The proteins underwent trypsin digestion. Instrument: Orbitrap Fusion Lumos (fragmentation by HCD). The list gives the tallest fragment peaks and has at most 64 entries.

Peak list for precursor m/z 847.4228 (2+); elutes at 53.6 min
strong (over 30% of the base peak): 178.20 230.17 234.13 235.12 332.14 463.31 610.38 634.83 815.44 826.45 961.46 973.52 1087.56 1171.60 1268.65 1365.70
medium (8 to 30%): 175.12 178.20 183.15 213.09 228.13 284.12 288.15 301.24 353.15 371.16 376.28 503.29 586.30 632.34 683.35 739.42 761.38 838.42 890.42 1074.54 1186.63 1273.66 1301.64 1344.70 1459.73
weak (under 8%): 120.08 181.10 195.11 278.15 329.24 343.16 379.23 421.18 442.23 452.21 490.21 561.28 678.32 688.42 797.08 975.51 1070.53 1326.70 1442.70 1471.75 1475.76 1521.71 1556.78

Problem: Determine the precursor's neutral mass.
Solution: The expression (m/z − 1.00728) × 2 evaluates to 1692.831 Da.

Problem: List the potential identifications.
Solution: HPDASVNFSEFSK(+229.16) (secure, 99%)

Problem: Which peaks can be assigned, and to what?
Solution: {"imm(F)": 120.08, "cleaved tag": 230.17, "b2": 235.12, "internal PDA": 284.12, "b3-H2O": 332.14, "internal PDAS": 371.16, "y1": 376.28, "b4": 421.18, "y2": 463.31, "b5-H2O": 490.21, "y3": 610.38, "y4": 739.42, "y5": 826.45, "p-H2O++": 838.42, "y6": 973.52, "y7-NH3": 1070.53, "y7": 1087.56, "y8": 1186.63, "y9": 1273.66, "y10-H2O": 1326.70, "y10": 1344.70, "y11-NH3": 1442.70, "y11": 1459.73, "y12": 1556.78}

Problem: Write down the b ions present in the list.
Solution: b2 and b4.

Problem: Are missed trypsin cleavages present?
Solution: It has none.

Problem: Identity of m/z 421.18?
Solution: At m/z 421.18: b4, corresponding to the first 4 residues (HPDA), charge 1+.

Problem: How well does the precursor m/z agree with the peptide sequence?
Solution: m/z (calc) = 847.4228; error = 0.0 ppm.